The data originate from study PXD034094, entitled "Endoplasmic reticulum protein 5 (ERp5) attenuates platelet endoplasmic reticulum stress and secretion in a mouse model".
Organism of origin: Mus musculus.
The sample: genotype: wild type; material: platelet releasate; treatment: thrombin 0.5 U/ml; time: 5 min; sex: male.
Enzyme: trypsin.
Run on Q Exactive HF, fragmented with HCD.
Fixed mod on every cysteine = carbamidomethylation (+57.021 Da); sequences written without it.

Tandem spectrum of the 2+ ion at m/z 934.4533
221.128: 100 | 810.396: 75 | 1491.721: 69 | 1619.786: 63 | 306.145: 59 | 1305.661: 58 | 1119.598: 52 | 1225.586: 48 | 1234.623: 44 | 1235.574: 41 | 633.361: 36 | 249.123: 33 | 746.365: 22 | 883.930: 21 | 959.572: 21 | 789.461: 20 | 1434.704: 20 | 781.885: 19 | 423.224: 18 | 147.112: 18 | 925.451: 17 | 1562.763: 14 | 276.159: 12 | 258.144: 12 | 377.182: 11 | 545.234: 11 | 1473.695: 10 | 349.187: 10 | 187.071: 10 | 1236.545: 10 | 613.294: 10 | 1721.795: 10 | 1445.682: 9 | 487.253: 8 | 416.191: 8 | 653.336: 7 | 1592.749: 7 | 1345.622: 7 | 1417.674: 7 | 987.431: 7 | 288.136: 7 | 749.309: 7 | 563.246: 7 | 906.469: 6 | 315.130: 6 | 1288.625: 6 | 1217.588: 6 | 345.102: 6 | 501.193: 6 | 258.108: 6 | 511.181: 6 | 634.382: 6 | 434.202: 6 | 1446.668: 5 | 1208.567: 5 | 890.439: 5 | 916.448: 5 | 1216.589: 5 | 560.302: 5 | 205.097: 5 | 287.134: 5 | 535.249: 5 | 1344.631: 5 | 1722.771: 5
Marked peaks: 221.128 -> a2, 810.396 -> y15^2+, 1491.721 -> y13, 1619.786 -> y15, 306.145 -> b3, 1305.661 -> y11, 1119.598 -> y9, 1234.623 -> y10, 633.361 -> y5, 249.123 -> b2, 746.365 -> y13^2+, 883.930 -> y16^2+, 959.572 -> y8, 789.461 -> y6, 1434.704 -> y12, 781.885 -> y14^2+, 423.224 -> y3, 147.112 -> y1, 925.451 -> p-H2O^2+, 1562.763 -> y14, 258.144 -> y2-H2O, 377.182 -> b4, 545.234 -> b6-H2O, 349.187 -> a4, 187.071 -> int(GE), 1721.795 -> b16, 1445.682 -> b14, 487.253 -> int(PLFE), 416.191 -> b5-H2O, 653.336 -> y11^2+, 1592.749 -> b15, 1417.674 -> y12-NH3, 288.136 -> b3-H2O, 749.309 -> b8, 563.246 -> b6, 315.130 -> int(GAGE), 1288.625 -> y11-NH3, 1217.588 -> y10-NH3, 258.108 -> int(AGE), 434.202 -> b5, 560.302 -> y9^2+, 205.097 -> int(FG), 535.249 -> a6
Proposed peptide: TFGAGEADCGLRPLFEK
Estimated confidence: confident
Modifications: only the fixed ones
Calculated mass: 1866.8934 Da
Precursor error: -0.7 ppm
Explained intensity: 82%
Backbone bonds with an ion: 14 of 16
Precursor neutral mass: 1866.892 Da